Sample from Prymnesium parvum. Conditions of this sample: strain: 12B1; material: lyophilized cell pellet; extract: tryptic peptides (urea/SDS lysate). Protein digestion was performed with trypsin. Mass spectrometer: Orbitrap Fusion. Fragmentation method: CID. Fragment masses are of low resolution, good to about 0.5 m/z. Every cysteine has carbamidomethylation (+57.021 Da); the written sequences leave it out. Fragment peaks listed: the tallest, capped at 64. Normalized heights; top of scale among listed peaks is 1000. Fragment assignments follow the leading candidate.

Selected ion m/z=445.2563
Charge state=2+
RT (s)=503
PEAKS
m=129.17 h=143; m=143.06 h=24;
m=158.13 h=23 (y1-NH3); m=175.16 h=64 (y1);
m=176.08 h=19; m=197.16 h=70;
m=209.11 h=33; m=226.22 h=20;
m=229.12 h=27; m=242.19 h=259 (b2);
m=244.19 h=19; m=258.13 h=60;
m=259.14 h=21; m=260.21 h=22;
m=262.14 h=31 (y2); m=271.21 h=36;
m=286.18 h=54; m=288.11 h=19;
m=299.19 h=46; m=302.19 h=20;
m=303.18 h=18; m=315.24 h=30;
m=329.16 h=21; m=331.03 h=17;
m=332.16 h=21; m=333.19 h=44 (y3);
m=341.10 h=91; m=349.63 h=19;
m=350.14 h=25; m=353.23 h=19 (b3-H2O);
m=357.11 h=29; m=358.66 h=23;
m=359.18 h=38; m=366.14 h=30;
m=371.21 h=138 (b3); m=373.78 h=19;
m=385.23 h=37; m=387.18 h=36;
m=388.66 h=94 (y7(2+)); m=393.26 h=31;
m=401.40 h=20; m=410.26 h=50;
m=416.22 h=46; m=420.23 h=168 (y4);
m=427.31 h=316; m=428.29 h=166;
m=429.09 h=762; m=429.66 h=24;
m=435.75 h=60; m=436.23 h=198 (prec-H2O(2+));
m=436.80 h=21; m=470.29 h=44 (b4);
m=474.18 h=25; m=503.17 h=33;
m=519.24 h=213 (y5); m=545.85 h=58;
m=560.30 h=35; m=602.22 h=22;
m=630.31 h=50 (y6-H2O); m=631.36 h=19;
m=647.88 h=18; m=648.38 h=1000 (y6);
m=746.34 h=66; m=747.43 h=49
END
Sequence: LKEVSASR
Assignment confidence: firm, 99%
Chemical formula: C37H68N12O13 | Monoisotopic mass: 888.5029 Da | Explained intensity: 45% | Bonds covered: 7 of 7 | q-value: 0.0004 | Taxon: Prymnesium parvum | Precursor neutral mass: 888.498 Da